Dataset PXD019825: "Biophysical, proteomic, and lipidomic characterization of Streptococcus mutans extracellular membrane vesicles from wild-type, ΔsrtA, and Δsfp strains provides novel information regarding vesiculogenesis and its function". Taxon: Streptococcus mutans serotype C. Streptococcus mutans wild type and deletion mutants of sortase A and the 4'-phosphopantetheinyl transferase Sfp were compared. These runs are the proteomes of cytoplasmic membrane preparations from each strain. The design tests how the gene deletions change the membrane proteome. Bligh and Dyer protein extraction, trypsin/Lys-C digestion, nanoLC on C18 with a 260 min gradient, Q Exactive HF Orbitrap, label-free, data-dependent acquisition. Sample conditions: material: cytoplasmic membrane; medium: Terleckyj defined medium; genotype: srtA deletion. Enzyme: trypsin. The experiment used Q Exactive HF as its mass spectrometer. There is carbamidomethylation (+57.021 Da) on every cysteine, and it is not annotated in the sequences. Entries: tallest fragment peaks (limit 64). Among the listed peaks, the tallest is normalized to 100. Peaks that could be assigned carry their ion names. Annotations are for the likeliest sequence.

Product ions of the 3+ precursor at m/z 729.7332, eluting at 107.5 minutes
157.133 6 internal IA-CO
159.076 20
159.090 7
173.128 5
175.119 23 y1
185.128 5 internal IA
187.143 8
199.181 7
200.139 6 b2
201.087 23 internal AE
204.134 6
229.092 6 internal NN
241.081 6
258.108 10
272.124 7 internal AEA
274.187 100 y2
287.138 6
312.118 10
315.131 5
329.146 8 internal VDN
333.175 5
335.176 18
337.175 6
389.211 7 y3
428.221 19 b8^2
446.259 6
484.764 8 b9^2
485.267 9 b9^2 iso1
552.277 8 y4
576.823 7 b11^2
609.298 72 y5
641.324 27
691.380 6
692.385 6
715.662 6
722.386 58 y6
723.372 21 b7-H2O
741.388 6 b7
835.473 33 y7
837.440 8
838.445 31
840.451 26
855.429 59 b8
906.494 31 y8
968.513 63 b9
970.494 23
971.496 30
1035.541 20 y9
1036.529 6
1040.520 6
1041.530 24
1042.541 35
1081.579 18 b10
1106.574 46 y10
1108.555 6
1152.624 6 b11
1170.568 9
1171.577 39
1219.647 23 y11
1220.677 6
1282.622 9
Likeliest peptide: KAVDNVNNIIAEALIGYDVR
Estimated confidence: firm
Modified residues: none
Elemental formula: C96H159N27O31
Calculated monoisotopic mass: 2186.1695 Da
Error: +3.8 ppm
Bonds covered: 14 of 19
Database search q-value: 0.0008
Protein: Enolase (eno, Q8DTS9)
Location: 66-85
Organism: Streptococcus mutans
Peptide ends: one end was not made by the enzyme